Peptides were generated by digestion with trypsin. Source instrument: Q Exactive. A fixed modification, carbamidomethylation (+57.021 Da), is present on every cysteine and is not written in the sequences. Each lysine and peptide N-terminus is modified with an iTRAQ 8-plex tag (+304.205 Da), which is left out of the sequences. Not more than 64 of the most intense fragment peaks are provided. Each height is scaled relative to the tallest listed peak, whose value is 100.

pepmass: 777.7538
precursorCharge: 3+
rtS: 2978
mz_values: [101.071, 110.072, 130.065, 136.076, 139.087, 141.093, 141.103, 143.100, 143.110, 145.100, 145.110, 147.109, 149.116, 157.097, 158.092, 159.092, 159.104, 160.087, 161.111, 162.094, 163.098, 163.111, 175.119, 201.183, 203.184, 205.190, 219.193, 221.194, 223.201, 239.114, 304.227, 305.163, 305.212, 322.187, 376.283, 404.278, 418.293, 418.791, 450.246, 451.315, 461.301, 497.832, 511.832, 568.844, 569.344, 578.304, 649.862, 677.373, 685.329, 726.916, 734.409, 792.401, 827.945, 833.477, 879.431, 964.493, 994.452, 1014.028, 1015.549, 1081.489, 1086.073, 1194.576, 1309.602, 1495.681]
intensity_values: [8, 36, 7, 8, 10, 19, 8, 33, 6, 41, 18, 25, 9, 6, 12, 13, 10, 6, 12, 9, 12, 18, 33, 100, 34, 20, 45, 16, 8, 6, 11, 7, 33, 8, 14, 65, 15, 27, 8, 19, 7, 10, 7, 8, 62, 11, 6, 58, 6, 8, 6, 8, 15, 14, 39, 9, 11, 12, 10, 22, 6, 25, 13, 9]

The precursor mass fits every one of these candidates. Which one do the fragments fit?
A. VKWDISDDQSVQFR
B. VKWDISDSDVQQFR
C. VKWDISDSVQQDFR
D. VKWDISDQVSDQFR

Answer: B
The b and y ion matches total 15 for A, 19 for B, 15 for C and 15 for D.

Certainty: 99%
Fragment assignments: {"175.119": "y1", "322.187": "y2", "450.246": "y3", "578.304": "y4", "677.373": "y5", "792.401": "y6", "879.431": "y7", "994.452": "y8", "1081.489": "y9", "1194.576": "y10", "1309.602": "y11", "1495.681": "y12", "964.493": "y13²⁺", "404.278": "b1", "418.791": "b2²⁺", "511.832": "b3²⁺", "569.344": "b4²⁺", "726.916": "b7²⁺", "827.945": "b9²⁺", "158.092": "y1-NH3", "305.163": "y2-NH3", "376.283": "a1", "734.409": "int(KWD)", "101.071": "Imm-Q", "159.092": "Imm-W", "305.212": "whole tag"}